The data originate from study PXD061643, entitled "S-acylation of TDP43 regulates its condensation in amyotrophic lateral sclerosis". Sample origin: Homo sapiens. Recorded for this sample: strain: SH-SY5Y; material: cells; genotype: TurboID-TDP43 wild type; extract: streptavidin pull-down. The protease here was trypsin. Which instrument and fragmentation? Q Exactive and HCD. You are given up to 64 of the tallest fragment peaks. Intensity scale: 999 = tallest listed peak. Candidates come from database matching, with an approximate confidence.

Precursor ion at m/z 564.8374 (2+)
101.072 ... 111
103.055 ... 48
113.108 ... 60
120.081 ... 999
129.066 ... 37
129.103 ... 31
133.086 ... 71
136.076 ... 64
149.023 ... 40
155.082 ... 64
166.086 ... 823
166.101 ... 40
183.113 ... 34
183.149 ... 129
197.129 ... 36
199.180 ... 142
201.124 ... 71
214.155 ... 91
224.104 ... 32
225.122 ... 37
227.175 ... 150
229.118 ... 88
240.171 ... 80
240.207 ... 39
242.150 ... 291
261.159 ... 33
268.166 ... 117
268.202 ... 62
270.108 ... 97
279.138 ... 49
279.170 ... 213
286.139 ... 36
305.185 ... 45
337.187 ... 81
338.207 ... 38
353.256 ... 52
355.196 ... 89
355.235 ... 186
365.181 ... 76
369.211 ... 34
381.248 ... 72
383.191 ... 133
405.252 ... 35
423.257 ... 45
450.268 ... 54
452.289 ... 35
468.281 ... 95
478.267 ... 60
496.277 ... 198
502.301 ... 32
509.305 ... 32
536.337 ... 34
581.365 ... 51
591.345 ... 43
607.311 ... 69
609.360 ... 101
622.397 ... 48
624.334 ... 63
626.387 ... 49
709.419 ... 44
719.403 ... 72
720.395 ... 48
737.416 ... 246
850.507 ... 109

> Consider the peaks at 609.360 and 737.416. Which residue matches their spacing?
The separation is 128.056, consistent with glutamine (Q) at residue mass 128.059.

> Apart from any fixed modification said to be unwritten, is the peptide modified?
No modification to report.

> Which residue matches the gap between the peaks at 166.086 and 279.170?
Between the peaks lies a gap of 113.084, matching leucine or isoleucine (L/I), for which the residue mass is 113.084.

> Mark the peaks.
m/z 166.086: y1
m/z 279.170: y2
m/z 229.118: b2
m/z 286.139: b3
m/z 383.191: b4
m/z 496.277: b5
m/z 609.360: b6
m/z 737.416: b7
m/z 850.507: b8
m/z 261.159: y2-H2O
m/z 502.301: y4-H2O
m/z 365.181: b4-H2O
m/z 478.267: b5-H2O
m/z 591.345: b6-H2O
m/z 719.403: b7-H2O
m/z 720.395: b7-NH3
m/z 201.124: a2
m/z 355.196: a4
m/z 468.281: a5
m/z 581.365: a6
m/z 709.419: a7
m/z 155.082: int GP
m/z 199.180: int IL-CO
m/z 214.155: int LQ-CO
m/z 227.175: int IL
m/z 242.150: int LQ
m/z 268.166: int GPI
m/z 270.108: int DGP
m/z 355.235: int ILQ
m/z 381.248: int GPIL
m/z 452.289: int PILQ
m/z 101.072: Imm-Q
m/z 120.081: Imm-F

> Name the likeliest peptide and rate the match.
#1 LDGPILQILF 99%

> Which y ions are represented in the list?
y1 and y2.

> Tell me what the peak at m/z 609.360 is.
The ion observed at m/z 609.360 is b6. It represents the first 6 residues (LDGPIL), charge 1+.

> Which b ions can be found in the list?
b2, b3, b4, b5, b6, b7 and b8.